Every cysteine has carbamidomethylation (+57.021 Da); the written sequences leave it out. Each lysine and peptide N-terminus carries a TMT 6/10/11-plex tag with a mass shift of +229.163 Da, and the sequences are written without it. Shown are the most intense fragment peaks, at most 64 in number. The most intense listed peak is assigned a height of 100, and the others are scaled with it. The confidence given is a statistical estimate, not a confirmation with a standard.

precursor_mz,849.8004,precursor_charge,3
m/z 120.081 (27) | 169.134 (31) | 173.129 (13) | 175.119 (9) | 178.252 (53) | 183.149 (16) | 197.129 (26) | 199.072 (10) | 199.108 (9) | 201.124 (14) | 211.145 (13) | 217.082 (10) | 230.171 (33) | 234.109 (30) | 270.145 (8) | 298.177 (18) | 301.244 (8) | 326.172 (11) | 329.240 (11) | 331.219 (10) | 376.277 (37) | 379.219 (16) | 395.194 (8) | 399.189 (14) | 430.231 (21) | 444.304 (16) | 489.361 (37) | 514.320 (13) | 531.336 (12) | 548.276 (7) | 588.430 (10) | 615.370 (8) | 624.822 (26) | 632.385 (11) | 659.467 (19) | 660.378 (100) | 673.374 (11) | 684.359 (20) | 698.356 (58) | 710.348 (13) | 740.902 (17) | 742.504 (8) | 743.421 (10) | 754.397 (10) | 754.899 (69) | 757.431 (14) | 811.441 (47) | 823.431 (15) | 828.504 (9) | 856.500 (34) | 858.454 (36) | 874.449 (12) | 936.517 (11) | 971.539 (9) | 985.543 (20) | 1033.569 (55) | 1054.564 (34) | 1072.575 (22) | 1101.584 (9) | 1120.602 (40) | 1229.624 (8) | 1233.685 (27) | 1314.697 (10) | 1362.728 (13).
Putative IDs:
- TISEPVESLEISPLLFSEATR [0.99]
Precursor mass error: +4.4 ppm
From protein: Nucleotidyl transferase AbiEii/AbiGii toxin family protein (Dhaf_4654, B8FXQ0)
Location: 148-168
Measured neutral mass: 2546.379 Da
Cleavage: one end was not made by the enzyme
Order not fixed by the main ion series: F16-T20
Peak annotations: 120.081 is imm. F, 175.119 is y1, 230.171 is tag ion, 298.177 is int(ISP), 326.172 is int(EPV), 331.219 is b1, 444.304 is b2, 531.336 is b3, 632.385 is a4, 660.378 is b4, 710.348 is y6, 757.431 is b5, 823.431 is y7, 828.504 is a6, 856.500 is b6, 936.517 is y8, 985.543 is b7, 1033.569 is y9, 1054.564 is b8-H2O, 1072.575 is b8, 1120.602 is y10, 1233.685 is y11, 1314.697 is b10, 1362.728 is y12

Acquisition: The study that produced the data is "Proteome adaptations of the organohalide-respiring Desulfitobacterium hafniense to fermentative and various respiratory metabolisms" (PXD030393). The sample analysed here came from Desulfitobacterium hafniense DCB-2. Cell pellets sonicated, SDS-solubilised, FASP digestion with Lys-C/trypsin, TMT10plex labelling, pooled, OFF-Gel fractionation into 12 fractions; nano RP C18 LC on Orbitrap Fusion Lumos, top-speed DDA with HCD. Conditions of this sample: strain: DCB-2; material: cells; extract: OFF-Gel peptide fraction; fraction: 01. The protease here was trypsin. Which instrument and fragmentation? Orbitrap Fusion Lumos and HCD.